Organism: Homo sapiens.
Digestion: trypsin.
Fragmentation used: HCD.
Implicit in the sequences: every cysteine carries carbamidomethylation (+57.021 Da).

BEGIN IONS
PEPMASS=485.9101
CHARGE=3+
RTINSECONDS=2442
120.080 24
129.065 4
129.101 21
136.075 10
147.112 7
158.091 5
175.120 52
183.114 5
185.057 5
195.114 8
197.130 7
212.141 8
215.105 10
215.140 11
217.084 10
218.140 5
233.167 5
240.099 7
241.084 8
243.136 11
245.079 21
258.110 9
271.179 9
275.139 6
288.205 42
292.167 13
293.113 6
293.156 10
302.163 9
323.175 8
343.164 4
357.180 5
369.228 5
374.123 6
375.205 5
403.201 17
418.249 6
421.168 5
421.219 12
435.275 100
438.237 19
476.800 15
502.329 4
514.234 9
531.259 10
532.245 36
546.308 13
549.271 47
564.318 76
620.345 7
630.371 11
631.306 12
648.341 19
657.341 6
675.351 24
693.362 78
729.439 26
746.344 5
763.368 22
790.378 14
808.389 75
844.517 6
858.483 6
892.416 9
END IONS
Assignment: KYQ[Deamidated]QVDEEFLR 0.70 / KYQQ[Deamidated]VDEEFLR 0.25
The site of the modification is ambiguous.
Source protein: Platelet-derived growth factor receptor beta (PDGFRB, P09619)
Taxon: Homo sapiens
Observed mass: 1454.708 Da
Peak labels, assuming the first:
  120.080 imm F
  136.075 imm Y
  158.091 y1-NH3
  175.120 y1
  215.105 int. VD
  217.084 int. DE-CO
  218.140 y3++
  245.079 int. DE
  258.110 int. Q[Deamidated]Q
  271.179 y2-NH3
  275.139 b4++
  288.205 y2
  292.167 b2
  293.113 int. YQ[Deamidated]
  343.164 int. QVD
  357.180 int. Q[Deamidated]QV
  374.123 int. DEE
  403.201 b3-H2O
  418.249 y3-NH3
  435.275 y3
  531.259 b4-H2O
  532.245 b4-NH3
  546.308 y4-H2O
  549.271 b4
  564.318 y4
  620.345 a5
  648.341 b5
  675.351 y5-H2O
  693.362 y5
  746.344 b6-NH3
  763.368 b6
  790.378 y6-H2O
  808.389 y6
  892.416 b7